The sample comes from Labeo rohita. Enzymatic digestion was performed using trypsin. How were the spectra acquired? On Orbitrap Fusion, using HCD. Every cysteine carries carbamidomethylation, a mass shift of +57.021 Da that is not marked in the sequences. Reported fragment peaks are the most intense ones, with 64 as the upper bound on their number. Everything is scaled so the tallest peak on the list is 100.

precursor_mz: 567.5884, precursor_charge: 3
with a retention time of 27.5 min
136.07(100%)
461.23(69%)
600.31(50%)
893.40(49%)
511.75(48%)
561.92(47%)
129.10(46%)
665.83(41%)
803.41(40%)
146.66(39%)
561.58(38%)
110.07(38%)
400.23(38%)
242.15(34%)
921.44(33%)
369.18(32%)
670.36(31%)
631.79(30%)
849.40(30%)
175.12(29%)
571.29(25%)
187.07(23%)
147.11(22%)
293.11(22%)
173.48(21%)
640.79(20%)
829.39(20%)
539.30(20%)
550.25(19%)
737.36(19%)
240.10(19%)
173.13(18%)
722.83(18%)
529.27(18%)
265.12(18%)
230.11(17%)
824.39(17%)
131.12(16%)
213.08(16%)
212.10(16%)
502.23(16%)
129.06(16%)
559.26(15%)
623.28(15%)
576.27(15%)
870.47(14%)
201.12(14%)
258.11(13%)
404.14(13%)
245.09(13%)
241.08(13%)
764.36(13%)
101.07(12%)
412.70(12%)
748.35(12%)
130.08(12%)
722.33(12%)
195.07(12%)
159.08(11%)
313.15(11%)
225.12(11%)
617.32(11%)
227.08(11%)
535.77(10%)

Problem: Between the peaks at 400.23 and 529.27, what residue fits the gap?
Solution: The two peaks differ by 129.04; this matches glutamate (E), residue mass 129.04.

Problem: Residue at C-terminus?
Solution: Arginine, R.

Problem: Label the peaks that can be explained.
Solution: 101.07: a1; 110.07: imm H; 136.07: imm Y; 175.12: y1; 230.11: a2; 240.10: b2-H2O; 241.08: b2-NH3; 258.11: b2; 265.12: int EY-CO; 293.11: int EY; 369.18: y6²⁺; 400.23: y3; 404.14: b3-NH3; 412.70: y7²⁺; 461.23: y8²⁺; 511.75: y9²⁺; 529.27: y4; 561.58: precursor-H2O³⁺; 561.92: precursor-H2O³⁺ isotope; 576.27: y10²⁺; 600.31: y5; 631.79: y11-H2O²⁺; 640.79: y11²⁺; 722.33: y12²⁺; 722.83: y12²⁺ isotope; 737.36: y6; 824.39: y7; 921.44: y8

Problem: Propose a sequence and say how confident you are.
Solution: QEYEETPSHAEPQR, 0.99

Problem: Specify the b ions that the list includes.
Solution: b2.

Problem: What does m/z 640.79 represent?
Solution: The peak at m/z 640.79 is assigned to y11²⁺, which represents the last 11 residues (EETPSHAEPQR), charge 2+.

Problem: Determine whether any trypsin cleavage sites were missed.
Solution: None.